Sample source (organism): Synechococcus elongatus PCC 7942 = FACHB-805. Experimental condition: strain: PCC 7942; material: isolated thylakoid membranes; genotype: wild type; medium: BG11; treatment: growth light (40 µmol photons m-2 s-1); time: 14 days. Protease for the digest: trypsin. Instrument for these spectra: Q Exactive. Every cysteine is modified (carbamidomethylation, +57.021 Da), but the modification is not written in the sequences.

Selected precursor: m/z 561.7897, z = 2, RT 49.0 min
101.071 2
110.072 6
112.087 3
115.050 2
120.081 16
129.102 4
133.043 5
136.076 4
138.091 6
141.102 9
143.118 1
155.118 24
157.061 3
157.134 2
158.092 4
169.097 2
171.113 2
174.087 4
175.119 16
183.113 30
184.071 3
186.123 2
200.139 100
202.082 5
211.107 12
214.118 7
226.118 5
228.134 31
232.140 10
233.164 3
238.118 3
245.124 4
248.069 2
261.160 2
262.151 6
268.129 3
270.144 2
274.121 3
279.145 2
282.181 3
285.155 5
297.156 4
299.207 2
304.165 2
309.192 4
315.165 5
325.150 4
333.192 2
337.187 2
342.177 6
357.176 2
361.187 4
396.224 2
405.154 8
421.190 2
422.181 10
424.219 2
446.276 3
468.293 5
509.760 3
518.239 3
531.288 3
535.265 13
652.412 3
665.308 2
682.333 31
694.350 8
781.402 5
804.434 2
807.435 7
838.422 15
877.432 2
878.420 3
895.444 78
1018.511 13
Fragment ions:
112.09 → Imm-R-NH3
115.05 → int(GG)
120.08 → Imm-F
133.04 → Imm-C(cam)
143.12 → int(LG-CO)
158.09 → y1-NH3
171.11 → int(LG)
175.12 → y1
200.14 → a2
211.11 → b2-NH3
214.12 → int(GGV)
228.13 → b2
233.16 → int(FL-CO)
245.12 → y2-NH3
248.07 → int(CS)
261.16 → int(FL)
262.15 → y2
268.13 → b3-NH3
274.12 → int(LC)
285.16 → b3
304.17 → int(GVF)
325.15 → b4-NH3
342.18 → b4
361.19 → int(GGVF)
405.15 → y3-NH3
421.19 → int(FLC)
422.18 → y3
424.22 → b5-NH3
518.24 → y4-NH3
535.27 → y4
665.31 → y5-NH3
682.33 → y5
781.40 → y6
838.42 → y7
877.43 → y8-H2O
878.42 → y8-NH3
895.44 → y8
Likeliest peptide: NLGGVFLCSR (near certain)
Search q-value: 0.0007
Protein's organism: Synechococcus elongatus